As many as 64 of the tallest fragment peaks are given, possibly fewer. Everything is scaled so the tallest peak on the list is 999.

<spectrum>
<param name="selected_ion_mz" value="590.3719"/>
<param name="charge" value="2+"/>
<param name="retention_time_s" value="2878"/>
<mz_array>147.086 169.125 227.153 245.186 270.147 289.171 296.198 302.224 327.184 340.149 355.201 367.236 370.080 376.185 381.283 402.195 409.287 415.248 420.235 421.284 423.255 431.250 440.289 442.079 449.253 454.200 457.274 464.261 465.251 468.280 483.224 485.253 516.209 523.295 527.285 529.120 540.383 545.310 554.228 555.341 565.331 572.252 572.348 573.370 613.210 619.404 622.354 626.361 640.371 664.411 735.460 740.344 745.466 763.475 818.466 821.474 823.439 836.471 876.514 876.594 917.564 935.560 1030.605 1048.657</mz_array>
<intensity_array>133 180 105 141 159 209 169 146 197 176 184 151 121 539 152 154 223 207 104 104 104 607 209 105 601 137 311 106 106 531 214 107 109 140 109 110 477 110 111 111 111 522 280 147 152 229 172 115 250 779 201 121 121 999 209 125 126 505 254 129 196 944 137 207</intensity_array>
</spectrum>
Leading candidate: ATPGSLLPVVII
How sure: 99%
PTMs: none
Elemental formula: C56H98N12O15
Calculated monoisotopic mass: 1178.7275 Da
Matched intensity: 27%
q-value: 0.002
From protein: CD63 antigen (CD63, P08962)
Residues: 47-58
Organism: Homo sapiens
Precursor neutral mass: 1178.729 Da
Ions assigned: 245.186 (y2), 270.147 (b3), 296.198 (internal PVV), 355.201 (internal PGSL), 409.287 (internal LPVV), 468.280 (internal PGSLL), 527.285 (b6), 540.383 (y5), 565.331 (internal PGSLLP), 622.354 (b7-H2O), 640.371 (b7), 818.466 (b9-H2O), 917.564 (b10-H2O), 935.560 (b10), 1048.657 (b11)

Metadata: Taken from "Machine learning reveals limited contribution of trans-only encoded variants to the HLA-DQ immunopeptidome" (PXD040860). Species sampled: Homo sapiens. The sample: run type: fraction series; strain: IHW09093; material: HLA-homozygous B lymphoblastoid cells; medium: RPMI with 15% fetal bovine serum and sodium pyruvate; extract: HLA-DQ-bound peptides (SPVL3 antibody affinity eluate); fraction: RP-HPLC fraction 28. Proteolytic digestion was not part of the sample preparation. Recorded on TripleTOF 5600.